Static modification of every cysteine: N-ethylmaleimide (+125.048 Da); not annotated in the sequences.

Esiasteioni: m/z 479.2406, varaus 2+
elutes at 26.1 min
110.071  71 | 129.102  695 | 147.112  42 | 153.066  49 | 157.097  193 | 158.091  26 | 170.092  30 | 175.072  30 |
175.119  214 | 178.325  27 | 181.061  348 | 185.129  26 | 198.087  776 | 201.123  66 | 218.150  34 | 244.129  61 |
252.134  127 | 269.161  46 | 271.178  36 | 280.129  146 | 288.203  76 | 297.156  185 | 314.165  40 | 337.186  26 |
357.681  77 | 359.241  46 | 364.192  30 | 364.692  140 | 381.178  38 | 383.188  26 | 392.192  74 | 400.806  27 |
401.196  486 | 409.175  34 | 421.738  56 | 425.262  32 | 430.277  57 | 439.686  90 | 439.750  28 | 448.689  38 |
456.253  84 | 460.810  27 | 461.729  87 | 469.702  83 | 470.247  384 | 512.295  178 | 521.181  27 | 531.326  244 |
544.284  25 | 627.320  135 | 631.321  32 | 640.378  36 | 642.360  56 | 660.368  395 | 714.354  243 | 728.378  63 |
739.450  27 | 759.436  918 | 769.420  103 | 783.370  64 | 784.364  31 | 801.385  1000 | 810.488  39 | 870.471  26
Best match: GVSSDSHLR (0.99)
PTMs: none
Calculated mass: 956.4676 Da
Error: -0.9 ppm
Matched intensity: 41%
Cleavages seen: 7 of 8
Source protein: WD40-repeat-containing domain protein (AAT19DRAFT_11707, A0A2S9ZWD0)
Organism: Rhodotorula toruloides
Measured neutral mass: 956.467 Da
Termini: one end was not made by the enzyme
Order not fixed by the main ion series: G1-V2
Peak assignments: 175.119 y1; 288.203 y2; 425.262 y3; 512.295 y4; 627.320 y5; 314.165 y5++; 714.354 y6; 357.681 y6++; 801.385 y7; 401.196 y7++; 157.097 b2; 244.129 b3; 783.370 b8; 158.091 y1-NH3; 271.178 y2-NH3; 784.364 y7-NH3; 129.102 a2; 175.072 internal-SS; 110.071 immonium H

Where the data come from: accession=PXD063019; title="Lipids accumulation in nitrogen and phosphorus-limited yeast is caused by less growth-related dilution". Organisms in this study: Yarrowia lipolytica and Rhodotorula toruloides. enzyme=trypsin. Fragmentation was done with HCD.